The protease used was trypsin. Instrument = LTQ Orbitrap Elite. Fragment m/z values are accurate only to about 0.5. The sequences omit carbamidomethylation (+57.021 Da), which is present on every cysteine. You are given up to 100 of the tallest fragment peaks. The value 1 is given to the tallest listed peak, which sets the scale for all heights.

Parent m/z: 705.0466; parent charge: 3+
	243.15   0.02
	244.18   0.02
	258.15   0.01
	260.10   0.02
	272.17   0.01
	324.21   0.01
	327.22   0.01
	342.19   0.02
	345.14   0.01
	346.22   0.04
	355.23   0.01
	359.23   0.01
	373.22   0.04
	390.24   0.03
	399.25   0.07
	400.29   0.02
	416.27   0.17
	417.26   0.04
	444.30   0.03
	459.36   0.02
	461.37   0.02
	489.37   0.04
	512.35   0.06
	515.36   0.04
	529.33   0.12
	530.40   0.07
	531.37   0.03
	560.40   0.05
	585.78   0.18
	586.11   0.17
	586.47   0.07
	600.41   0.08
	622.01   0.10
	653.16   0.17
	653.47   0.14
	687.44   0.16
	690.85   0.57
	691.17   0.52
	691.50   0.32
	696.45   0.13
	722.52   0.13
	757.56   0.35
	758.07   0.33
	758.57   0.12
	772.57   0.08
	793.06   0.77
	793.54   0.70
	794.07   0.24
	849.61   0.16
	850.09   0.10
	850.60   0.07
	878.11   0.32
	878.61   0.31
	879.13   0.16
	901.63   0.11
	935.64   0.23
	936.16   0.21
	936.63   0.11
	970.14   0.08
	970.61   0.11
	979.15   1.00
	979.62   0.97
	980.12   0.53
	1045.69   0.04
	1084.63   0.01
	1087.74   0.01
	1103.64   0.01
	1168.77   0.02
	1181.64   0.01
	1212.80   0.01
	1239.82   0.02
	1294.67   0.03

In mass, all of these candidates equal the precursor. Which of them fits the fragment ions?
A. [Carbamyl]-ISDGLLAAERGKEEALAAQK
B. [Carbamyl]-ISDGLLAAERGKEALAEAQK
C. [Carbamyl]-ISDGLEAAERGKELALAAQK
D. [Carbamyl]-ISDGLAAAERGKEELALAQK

Choose D, [Carbamyl]-ISDGLAAAERGKEELALAQK. Matched b and y ions stand at 13 for A, 11 for B, 12 for C and 20 for D.

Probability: 85%
Fragment assignments: y19++ (979.15) | y15++ (793.06) | y14++ (757.56) | y17++ (878.11) | y18++ (935.64) | y17+++ (585.78) | y19+++ or b7-H2O+ (653.16) | b4+ (416.27) | y16++ (849.61) | b5+ (529.33) | y8+ (901.63) | y11++ (622.01) | y7+ (772.57) | y19-H2O++ (970.14) | b6+ (600.41) | y5-H2O+ (512.35) | y3+ (346.22) | b4+ isotope (417.26) | y9++ (515.36) | y4+ (459.36) | b11+ (1084.63)